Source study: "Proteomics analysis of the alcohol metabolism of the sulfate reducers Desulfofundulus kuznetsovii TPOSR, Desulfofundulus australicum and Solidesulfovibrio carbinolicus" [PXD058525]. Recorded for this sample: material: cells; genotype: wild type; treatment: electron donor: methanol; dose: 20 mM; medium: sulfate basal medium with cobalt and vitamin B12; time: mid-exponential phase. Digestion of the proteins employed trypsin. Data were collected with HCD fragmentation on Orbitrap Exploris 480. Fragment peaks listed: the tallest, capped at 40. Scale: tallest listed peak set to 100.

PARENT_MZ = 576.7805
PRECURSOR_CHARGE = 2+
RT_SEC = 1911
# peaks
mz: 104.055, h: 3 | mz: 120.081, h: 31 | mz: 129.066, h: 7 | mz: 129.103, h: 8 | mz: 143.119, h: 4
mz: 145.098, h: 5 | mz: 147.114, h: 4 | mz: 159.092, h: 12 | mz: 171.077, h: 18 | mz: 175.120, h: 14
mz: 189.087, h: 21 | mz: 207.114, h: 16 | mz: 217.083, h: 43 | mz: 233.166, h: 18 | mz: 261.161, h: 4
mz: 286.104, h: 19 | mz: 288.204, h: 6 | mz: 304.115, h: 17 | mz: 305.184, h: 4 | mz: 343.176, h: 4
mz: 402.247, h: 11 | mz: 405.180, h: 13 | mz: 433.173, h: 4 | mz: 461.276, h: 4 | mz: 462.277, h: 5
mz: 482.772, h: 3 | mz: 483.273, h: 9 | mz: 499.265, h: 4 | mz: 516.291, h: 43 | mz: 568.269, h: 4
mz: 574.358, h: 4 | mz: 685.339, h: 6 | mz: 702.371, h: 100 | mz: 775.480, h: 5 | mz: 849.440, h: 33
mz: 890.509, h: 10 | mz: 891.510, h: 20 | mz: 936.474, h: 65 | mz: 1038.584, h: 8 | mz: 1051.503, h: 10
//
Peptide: TDSFWNNLR, probability 0.99
Mods: none | Formula: C51H73N15O16 | Monoisotopic mass: 1151.5360 Da | Error: +9.1 ppm | Explained intensity: 72% | Precursor neutral mass: 1151.546 Da
Peak labels: 702.37 (y_5) | 936.47 (y_7) | 217.08 (b_2) | 516.29 (y_4) | 849.44 (y_6) | 120.08 (F immonium) | 189.09 (a_2) | 286.10 (b_3-H2O) | 304.12 (b_3) | 175.12 (y_1) | 159.09 (W immonium) | 402.25 (y_3) | 1051.50 (y_8) | 288.20 (y_2) | 685.34 (y_5-NH3) | 433.17 (b_4-H2O) | 499.27 (y_4-NH3) | 568.27 (prec-NH3^2) | 343.18 (y_5-NH3^2)